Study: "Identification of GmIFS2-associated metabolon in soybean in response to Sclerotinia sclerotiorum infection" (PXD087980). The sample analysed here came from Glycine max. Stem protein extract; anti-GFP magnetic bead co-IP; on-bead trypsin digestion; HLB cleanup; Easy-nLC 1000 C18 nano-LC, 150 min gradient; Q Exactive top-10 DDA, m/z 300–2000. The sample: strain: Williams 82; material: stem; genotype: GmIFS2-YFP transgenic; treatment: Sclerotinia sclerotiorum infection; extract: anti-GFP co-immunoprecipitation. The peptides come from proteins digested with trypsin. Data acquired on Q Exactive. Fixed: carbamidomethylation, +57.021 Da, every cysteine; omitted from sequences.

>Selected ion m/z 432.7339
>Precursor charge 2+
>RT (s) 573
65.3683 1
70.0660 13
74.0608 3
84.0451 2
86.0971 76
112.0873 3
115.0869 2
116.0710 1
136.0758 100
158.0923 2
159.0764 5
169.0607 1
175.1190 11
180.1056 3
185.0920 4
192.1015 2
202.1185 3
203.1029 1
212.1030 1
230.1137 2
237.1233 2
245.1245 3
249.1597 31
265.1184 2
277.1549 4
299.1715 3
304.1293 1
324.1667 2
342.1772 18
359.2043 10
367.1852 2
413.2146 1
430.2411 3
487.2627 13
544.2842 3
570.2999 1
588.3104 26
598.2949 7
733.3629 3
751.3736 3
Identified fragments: {"70.0660": "immonium P", "74.0608": "immonium T", "84.0451": "immonium Q-NH3", "86.0971": "immonium L/I", "112.0873": "immonium R-NH3", "136.0758": "immonium Y", "158.0923": "y1-NH3", "175.1190": "y1", "185.0920": "SP internal", "237.1233": "a2", "265.1184": "b2", "342.1772": "y3-NH3", "359.2043": "y3", "487.2627": "y4"}
Sequence: YTLQSPR, 0.65